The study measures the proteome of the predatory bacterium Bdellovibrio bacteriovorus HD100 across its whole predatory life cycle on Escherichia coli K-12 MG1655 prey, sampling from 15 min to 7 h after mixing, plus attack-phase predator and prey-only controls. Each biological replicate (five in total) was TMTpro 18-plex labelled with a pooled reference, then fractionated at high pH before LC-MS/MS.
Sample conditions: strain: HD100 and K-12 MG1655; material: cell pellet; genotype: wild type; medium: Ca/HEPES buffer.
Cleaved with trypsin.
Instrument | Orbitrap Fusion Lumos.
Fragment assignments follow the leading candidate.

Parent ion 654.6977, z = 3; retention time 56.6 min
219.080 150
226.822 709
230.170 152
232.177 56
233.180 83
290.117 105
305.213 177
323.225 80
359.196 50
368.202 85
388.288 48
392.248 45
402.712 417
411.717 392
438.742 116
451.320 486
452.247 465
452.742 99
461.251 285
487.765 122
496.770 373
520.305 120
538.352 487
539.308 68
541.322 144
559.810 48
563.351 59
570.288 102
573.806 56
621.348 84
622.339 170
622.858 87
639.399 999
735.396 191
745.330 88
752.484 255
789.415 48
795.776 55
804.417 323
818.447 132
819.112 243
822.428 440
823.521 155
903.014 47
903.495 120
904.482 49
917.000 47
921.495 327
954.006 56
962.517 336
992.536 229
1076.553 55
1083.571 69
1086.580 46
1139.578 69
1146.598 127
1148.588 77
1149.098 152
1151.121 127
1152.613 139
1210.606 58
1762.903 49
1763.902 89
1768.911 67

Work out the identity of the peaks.
290.117 (AM[+15.9949]A internal), 305.213 (cleaved tag), 392.248 (b1+), 451.320 (y1+), 520.305 (b2+), 538.352 (y2+), 621.348 (b3+), 639.399 (y3+), 735.396 (b4+), 752.484 (y4+), 804.417 (b5-H2O+), 822.428 (b5+), 823.521 (y5+), 921.495 (b6+), 992.536 (b7+), 1139.578 (b8+), 1210.606 (b9+)

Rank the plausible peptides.
[+304.2071]-SQTNSVAM[+15.9949]AITSK[+304.2071] [firm]

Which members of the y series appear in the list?
y1, y2, y3, y4 and y5.